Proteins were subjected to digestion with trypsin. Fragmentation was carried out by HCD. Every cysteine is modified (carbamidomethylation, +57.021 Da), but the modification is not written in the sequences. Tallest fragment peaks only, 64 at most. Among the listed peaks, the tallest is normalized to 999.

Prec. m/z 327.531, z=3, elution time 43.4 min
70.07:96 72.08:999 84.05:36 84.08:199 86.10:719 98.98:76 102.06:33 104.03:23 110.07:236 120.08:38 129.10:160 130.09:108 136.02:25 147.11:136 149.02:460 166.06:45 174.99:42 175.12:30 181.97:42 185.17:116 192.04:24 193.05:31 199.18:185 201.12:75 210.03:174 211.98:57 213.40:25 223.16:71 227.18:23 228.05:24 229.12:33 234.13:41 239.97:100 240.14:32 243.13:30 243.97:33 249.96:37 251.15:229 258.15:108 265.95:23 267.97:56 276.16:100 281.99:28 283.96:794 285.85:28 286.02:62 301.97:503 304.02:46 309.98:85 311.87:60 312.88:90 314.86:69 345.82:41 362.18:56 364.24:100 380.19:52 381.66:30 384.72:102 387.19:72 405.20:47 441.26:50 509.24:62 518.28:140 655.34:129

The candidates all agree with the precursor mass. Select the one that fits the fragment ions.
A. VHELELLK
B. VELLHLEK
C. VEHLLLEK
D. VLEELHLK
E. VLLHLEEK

E.

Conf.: high, 99%
Matched peaks: y1 147.11, y2 276.16, y3 405.20, y4 518.28, y5 655.34, y6++ 384.72, y7++ 441.26, y1-H2O 129.10, y1-NH3 130.09, y2-H2O 258.15, y3-H2O 387.19, a2 185.17, internal HLE-H2O 362.18, internal LLH 364.24, internal HLE 380.19, internal HLEE 509.24, imm(V) 72.08, imm(E-H2O) 84.05, imm(K-NH3) 84.08, imm(L/I) 86.10, imm(E) 102.06, imm(H) 110.07